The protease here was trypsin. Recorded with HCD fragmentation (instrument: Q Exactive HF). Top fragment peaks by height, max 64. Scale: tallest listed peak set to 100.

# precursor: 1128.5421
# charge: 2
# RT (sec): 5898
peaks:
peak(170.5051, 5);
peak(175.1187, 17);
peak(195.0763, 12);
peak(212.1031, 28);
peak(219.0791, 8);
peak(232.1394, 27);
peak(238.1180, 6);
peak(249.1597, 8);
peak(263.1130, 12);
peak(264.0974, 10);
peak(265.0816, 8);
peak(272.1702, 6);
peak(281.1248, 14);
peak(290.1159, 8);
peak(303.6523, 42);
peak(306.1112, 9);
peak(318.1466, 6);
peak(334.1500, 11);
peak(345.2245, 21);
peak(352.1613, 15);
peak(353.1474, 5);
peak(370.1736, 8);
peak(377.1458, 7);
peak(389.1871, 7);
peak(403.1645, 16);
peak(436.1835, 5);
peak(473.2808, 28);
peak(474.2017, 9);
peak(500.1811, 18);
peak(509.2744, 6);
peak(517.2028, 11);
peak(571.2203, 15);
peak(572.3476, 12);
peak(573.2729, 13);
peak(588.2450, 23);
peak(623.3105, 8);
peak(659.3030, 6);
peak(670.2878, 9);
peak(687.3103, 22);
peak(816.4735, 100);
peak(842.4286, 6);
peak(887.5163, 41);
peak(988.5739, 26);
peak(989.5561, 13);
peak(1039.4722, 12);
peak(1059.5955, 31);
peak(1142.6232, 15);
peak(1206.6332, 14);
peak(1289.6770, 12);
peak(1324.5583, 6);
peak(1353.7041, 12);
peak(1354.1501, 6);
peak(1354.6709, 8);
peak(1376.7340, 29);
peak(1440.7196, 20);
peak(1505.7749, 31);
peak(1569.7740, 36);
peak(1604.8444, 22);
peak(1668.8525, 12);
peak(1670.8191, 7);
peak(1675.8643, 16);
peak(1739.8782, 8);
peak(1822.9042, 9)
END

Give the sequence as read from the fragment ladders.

The precursor at m/z 1128.5421, charge 2+, has a neutral mass of 2255.070 Da.

Series: y; read from: C-terminus; start: water plus a proton (19.018):
y1 175.1187: +156.1009 = R
y2 232.1394: +57.0207 = G
y3 345.2245: +113.0851 = L/I
y4 473.2808: +128.0563 = Q
y5 572.3476: +99.0668 = V
y7 816.4735: +244.1259 = perhaps F + P, or L/I + M (order unknown)
y8 887.5163: +71.0428 = A
y9 988.5739: +101.0576 = T
y10 1059.5955: +71.0216 = A
y11 1206.6332: +147.0377 = M(+15.99)
y12 1353.7041: +147.0709 = F
y13 1440.7196: +87.0155 = S
y14 1569.7740: +129.0544 = E
y15 1668.8525: +99.0785 = V
y16 1739.8782: +71.0257 = A
Difference between MH+ and the last y ion: 516.20 = a gap, not read here

The b ladder begins at 1.007 (a proton) and is read from the N-terminus:
b2 212.1031: +211.0958 = perhaps N + P (order unknown)
b4 370.1736: +158.0705 = perhaps A + S, or G + T (order unknown)
b5 517.2028: +147.0292 = M(+15.99)
b6 588.2450: +71.0422 = A
b7 687.3103: +99.0653 = V

What the steps support is [gap 211.0958][gap 158.0705]M(ox)AVESFM(ox)ATA[gap 244.1259]VQLGR; they leave the rest open. L is written for L/I.

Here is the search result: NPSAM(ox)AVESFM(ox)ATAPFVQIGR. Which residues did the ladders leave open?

211.0958: NP, 211.096 by calculation
158.0705: SA, 158.069 by calculation
244.1259: PF, 244.121 by calculation
The whole peptide comes to 2255.071 Da, against 2255.070 measured.

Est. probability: 99%
Matched peaks: 175.1187 [y1] | 232.1394 [y2] | 345.2245 [y3] | 473.2808 [y4] | 572.3476 [y5] | 816.4735 [y7] | 887.5163 [y8] | 988.5739 [y9] | 1059.5955 [y10] | 1206.6332 [y11] | 1353.7041 [y12] | 1440.7196 [y13] | 1569.7740 [y14] | 1668.8525 [y15] | 1739.8782 [y16] | 212.1031 [b2] | 370.1736 [b4] | 517.2028 [b5] | 588.2450 [b6] | 687.3103 [b7] | 1376.7340 [y13-CH4SO] | 1505.7749 [y14-CH4SO] | 1604.8444 [y15-CH4SO] | 195.0763 [b2-NH3] | 281.1248 [b3-H2O] | 352.1613 [b4-H2O] | 353.1474 [b4-NH3] | 500.1811 [b5-NH3] | 571.2203 [b6-NH3] | 623.3105 [b7-CH4SO] | 670.2878 [b7-NH3] | 219.0791 [int. AM(ox)] | 290.1159 [int. AM(ox)A] | 306.1112 [int. SAM(ox)] | 318.1466 [int. M(ox)AV] | 389.1871 [int. AM(ox)AV] | 403.1645 [int. PSAM(ox)] | 474.2017 [int. PSAM(ox)A] | 573.2729 [int. PSAM(ox)AV]